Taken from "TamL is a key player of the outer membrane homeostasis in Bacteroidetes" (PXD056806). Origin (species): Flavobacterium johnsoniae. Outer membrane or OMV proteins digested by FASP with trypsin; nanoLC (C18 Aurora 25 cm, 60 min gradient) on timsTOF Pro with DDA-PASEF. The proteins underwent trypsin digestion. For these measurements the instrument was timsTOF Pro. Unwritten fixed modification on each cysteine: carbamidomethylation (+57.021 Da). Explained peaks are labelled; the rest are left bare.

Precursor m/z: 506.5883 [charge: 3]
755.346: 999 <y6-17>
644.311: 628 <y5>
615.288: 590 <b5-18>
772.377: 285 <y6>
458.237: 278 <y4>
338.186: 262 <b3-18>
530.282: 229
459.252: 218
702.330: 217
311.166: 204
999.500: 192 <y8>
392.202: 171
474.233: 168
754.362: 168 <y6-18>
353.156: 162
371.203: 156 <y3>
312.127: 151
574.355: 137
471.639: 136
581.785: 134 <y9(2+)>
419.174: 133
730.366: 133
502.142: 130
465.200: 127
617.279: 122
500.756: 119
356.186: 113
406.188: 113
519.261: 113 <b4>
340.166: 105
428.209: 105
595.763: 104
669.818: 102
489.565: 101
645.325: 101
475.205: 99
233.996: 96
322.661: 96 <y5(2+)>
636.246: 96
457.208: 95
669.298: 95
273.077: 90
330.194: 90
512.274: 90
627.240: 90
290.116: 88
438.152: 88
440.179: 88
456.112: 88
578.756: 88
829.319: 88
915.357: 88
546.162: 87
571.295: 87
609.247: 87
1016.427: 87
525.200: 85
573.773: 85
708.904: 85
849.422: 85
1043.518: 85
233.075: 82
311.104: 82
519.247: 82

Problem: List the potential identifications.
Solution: QNIYNIQWSHSK - 99%

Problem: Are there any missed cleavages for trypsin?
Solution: No, none.